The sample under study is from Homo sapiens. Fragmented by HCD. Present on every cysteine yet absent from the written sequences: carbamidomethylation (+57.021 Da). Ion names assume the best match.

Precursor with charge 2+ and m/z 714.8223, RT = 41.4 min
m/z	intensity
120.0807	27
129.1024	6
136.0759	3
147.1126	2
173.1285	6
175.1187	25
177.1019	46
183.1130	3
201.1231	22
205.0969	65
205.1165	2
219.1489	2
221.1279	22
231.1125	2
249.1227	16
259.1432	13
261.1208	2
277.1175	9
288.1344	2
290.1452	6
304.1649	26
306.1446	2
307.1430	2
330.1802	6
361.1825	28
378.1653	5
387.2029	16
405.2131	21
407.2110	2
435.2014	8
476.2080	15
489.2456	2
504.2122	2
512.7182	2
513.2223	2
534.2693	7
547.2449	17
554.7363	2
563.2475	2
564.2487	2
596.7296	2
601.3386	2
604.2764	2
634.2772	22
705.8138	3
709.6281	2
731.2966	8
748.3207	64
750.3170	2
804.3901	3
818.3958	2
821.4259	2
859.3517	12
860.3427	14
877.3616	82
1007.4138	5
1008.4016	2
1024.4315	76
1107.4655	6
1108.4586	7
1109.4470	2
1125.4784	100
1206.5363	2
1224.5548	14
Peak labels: y1+ (175.1187), y2+ (290.1452), y3+ (361.1825), y4+ (476.2080), y5+ (547.2449), y6+ (634.2772), y7+ (748.3207), y8+ (877.3616), y9+ (1024.4315), y9++ (512.7182), y10+ (1125.4784), y10++ (563.2475), y11+ (1224.5548), b2+ (205.0969), b3+ (304.1649), b4+ (405.2131), y7-NH3+ (731.2966), y8-H2O+ (859.3517), y8-NH3+ (860.3427), y9-NH3+ (1007.4138), y10-H2O+ (1107.4655), y10-NH3+ (1108.4586), y11-H2O+ (1206.5363), b4-H2O+ (387.2029), b5-H2O+ (534.2693), a2+ (177.1019), prec-H2O++ (705.8138), VT-CO internal (173.1285), VT-H2O internal (183.1130), VT internal (201.1231), TF-CO internal (221.1279), TF-H2O internal (231.1125), TF internal (249.1227), FE internal (277.1175), TFE internal (378.1653), imm(F) (120.0807), y9++ isotope (513.2223)
Possible sequences:
* GFVTFENSADADR - 99%
Molecular formula: C61H89N17O23 | Precursor error: -1.2 ppm | Matched intensity: 91% | Bonds covered: 11 of 12 | Precursor neutral mass: 1427.630 Da | Residues the ladder does not order: G1-F2